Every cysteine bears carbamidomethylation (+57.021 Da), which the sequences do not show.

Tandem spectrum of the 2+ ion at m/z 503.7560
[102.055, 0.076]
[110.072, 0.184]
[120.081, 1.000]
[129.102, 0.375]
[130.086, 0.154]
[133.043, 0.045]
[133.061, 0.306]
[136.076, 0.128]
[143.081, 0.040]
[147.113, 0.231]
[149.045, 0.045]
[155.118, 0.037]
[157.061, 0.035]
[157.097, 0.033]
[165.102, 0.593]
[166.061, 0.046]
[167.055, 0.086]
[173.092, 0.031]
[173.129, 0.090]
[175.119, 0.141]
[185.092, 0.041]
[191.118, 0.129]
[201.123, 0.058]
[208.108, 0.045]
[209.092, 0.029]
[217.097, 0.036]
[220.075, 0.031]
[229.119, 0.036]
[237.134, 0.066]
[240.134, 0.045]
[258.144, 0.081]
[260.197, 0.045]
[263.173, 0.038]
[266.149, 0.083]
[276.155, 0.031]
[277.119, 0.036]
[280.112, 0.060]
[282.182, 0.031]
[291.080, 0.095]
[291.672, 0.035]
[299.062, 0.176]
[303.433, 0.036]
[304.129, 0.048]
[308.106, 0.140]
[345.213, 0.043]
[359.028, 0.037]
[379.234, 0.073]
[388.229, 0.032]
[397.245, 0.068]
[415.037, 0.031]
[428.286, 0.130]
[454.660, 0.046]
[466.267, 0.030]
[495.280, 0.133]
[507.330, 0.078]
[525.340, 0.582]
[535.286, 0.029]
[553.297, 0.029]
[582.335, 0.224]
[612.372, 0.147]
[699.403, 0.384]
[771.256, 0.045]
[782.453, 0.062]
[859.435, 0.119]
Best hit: FCSSPPALK (firm, 99%)
Mass error: +2.1 ppm | Residues whose order the peaks leave open: P6-A7
Assignments:
[102.055, 0.076] "?"
[110.072, 0.184] "?"
[120.081, 1.000] "Imm-F"
[129.102, 0.375] "y1-H2O"
[130.086, 0.154] "y1-NH3"
[133.043, 0.045] "Imm-C(cam)"
[133.061, 0.306] "?"
[136.076, 0.128] "?"
[143.081, 0.040] "?"
[147.113, 0.231] "y1"
[149.045, 0.045] "?"
[155.118, 0.037] "?"
[157.061, 0.035] "?"
[157.097, 0.033] "internal SP-CO"
[165.102, 0.593] "?"
[166.061, 0.046] "?"
[167.055, 0.086] "?"
[173.092, 0.031] "?"
[173.129, 0.090] "?"
[175.119, 0.141] "?"
[185.092, 0.041] "internal SP"
[191.118, 0.129] "?"
[201.123, 0.058] "?"
[208.108, 0.045] "?"
[209.092, 0.029] "?"
[217.097, 0.036] "?"
[220.075, 0.031] "?"
[229.119, 0.036] "?"
[237.134, 0.066] "?"
[240.134, 0.045] "?"
[258.144, 0.081] "?"
[260.197, 0.045] "y2"
[263.173, 0.038] "y5++"
[266.149, 0.083] "internal PPA"
[276.155, 0.031] "?"
[277.119, 0.036] "?"
[280.112, 0.060] "a2"
[282.182, 0.031] "internal PAL"
[291.080, 0.095] "?"
[291.672, 0.035] "?"
[299.062, 0.176] "?"
[303.433, 0.036] "?"
[304.129, 0.048] "?"
[308.106, 0.140] "b2"
[345.213, 0.043] "?"
[359.028, 0.037] "?"
[379.234, 0.073] "internal PPAL"
[388.229, 0.032] "?"
[397.245, 0.068] "?"
[415.037, 0.031] "?"
[428.286, 0.130] "y4"
[454.660, 0.046] "?"
[466.267, 0.030] "?"
[495.280, 0.133] "?"
[507.330, 0.078] "?"
[525.340, 0.582] "y5"
[535.286, 0.029] "?"
[553.297, 0.029] "?"
[582.335, 0.224] "?"
[612.372, 0.147] "y6"
[699.403, 0.384] "y7"
[771.256, 0.045] "?"
[782.453, 0.062] "?"
[859.435, 0.119] "y8"

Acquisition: The proteins had been digested by trypsin. The spectra were recorded on Q Exactive HF-X.